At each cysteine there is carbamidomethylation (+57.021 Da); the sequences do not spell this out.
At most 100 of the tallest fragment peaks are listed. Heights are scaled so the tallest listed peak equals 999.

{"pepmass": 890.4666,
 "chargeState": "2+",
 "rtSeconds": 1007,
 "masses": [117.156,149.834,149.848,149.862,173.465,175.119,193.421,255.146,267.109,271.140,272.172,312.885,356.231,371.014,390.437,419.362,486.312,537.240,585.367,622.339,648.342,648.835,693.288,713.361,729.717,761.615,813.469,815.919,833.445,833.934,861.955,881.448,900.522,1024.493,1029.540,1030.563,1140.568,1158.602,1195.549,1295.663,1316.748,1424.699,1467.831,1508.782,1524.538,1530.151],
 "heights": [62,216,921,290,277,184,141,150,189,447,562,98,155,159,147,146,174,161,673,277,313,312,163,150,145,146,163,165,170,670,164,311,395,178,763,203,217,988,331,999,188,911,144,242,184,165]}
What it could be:
1. IK[GG]EHEESLDVTIPR | confident
Modifications: a diglycine remnant of ubiquitin on K2 | Error: +1.3 ppm | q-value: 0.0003 | Observed mass: 1778.919 Da | Order taken from the database: L8-D9, T11-I12
Annotated peaks: 175.119 -> y1; 272.172 -> y2; 486.312 -> y4; 585.367 -> y5; 813.469 -> y7; 900.522 -> y8; 1029.540 -> y9; 1158.602 -> y10; 1295.663 -> y11; 648.342 -> y11^2; 1424.699 -> y12; 833.934 -> y13^2; 356.231 -> b2; 622.339 -> b4; 1195.549 -> b9; 1508.782 -> b12; 255.146 -> y2-NH3; 1140.568 -> y10-H2O; 881.448 -> precursor-H2O^2; 267.109 -> internal EH

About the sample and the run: organism=Mus musculus. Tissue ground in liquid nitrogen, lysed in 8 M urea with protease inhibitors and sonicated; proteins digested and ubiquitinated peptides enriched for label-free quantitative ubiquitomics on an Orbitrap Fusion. Experimental condition: material: liver tissue; health: normal tissue. Proteolytic enzyme: trypsin. Instrument and fragmentation method: Orbitrap Fusion, HCD.